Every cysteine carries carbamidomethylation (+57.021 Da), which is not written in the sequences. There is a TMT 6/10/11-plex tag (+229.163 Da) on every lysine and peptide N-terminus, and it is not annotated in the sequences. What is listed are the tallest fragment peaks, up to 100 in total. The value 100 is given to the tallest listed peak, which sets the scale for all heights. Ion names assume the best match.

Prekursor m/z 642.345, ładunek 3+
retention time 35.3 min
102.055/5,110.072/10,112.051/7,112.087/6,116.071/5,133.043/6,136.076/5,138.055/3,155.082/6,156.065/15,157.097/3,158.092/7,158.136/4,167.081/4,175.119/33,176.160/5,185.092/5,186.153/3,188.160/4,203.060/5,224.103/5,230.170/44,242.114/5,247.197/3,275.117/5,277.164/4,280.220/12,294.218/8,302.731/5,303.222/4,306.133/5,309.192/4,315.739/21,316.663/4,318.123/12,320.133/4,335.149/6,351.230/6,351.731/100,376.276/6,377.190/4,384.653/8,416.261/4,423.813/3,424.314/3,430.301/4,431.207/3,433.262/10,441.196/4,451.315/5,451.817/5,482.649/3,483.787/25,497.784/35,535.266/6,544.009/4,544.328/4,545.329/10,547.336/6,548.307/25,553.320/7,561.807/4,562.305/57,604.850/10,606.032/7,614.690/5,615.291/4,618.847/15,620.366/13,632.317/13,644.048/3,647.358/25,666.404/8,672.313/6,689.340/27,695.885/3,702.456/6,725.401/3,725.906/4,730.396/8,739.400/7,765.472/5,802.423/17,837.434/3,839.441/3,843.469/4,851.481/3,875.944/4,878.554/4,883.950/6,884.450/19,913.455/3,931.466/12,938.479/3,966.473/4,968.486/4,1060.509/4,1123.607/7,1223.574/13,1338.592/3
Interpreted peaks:
mz,ion
175.119,y1 +R
335.149,y2 +C
535.266,y4 +SI
632.317,y5 +P
316.663,y5^2
689.340,y6 +G
802.423,y7 +I
931.466,y8 +E
1060.509,y9 +E
1223.574,y10 +Y
1338.592,y11 +D
294.218,b1^2 +K
702.456,b2 +D
351.731,b2^2
433.262,b3^2 +Y
497.784,b4^2 +E
1123.607,b5 +E
562.305,b5^2
618.847,b6^2 +I
647.358,b7^2 +G
695.885,b8^2 +P
739.400,b9^2 +S
158.092,y1-17
318.123,y2-17
431.207,y3-17
615.291,y5-17
672.313,y6-17
913.455,y8-18
730.396,b9-18^2
155.082,internal GP
157.097,internal PS-28
167.081,internal PS-18
185.092,internal PS
224.103,internal GPS-18
242.114,internal GPS
102.055,imm(E)
112.087,imm(R-17)
133.043,imm(C(cam))
136.076,imm(Y)
230.170,tag ion
Best match: KDYEEIGPSICR 0.99
Chemical formula: C78[13C]8H139N19[15N]2O26S | Backbone bonds with an ion: 11 of 11 | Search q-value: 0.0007 | Taxon: Mus musculus | Observed mass: 1924.013 Da | Order not fixed by the main ion series: none

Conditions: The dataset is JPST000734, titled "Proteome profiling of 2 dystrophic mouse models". Taxon: Mus musculus. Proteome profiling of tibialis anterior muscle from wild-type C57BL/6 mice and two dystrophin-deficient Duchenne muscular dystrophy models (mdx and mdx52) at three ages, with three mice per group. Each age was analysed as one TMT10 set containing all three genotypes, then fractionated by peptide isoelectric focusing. Sample conditions: strain: C57BL/6 background; material: tibialis anterior muscle; health: mixed: healthy and Duchenne muscular dystrophy models; multiplexed genotypes: wild type, mdx, mdx52 (3 mice each); fraction: IEF fraction 63. Protease used: trypsin. Spectra were acquired by HCD fragmentation; the instrument was Q Exactive.